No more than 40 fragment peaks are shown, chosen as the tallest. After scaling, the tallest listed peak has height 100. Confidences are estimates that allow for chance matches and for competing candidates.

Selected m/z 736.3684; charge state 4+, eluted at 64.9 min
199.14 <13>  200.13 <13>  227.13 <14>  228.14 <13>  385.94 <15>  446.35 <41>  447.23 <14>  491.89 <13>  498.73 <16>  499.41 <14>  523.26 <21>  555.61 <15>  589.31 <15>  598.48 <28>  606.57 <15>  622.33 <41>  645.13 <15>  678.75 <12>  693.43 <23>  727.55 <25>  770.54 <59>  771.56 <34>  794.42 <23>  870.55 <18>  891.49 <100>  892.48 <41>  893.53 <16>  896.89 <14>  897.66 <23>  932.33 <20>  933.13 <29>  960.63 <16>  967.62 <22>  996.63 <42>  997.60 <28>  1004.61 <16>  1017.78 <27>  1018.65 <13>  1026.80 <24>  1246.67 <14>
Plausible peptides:
  RVDRDILKEMFPYEASTPTGISASCR: very likely
Monoisotopic mass: 2941.4426 Da | Precursor mass error: +0.6 ppm | From protein: Lamina-associated polypeptide 2, isoforms beta/delta/epsilon/gamma (Tmpo, Q61029) | Protein positions: 338-363 | Organism: Mus musculus | Measured neutral mass: 2941.444 Da
Annotated peaks:
- 523.26: y5
- 693.43: y7
- 794.42: y8
- 891.49: y9
- 446.35: y9^2+
- 770.54: y15^2+
- 996.63: b8
- 555.61: b13^3+
- 598.48: b14^3+
- 932.33: b15^2+
- 622.33: b15^3+
- 1026.80: b17^2+
- 1017.78: b17-H2O^2+
- 896.89: b14^2+ or y24^3+
- 892.48: y9 isotope
- 997.60: b8 isotope

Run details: Sampled organism(s): Mus musculus. Experimental condition: strain: TX1072 female embryonic stem cell line or derived clone; material: embryonic stem cell nuclear extract; extract: anti-FLAG immunoprecipitation, on-bead digest. Digested with trypsin. Recorded with HCD fragmentation (instrument: Orbitrap Fusion). The fragment scans are low resolution (about ±0.5 m/z).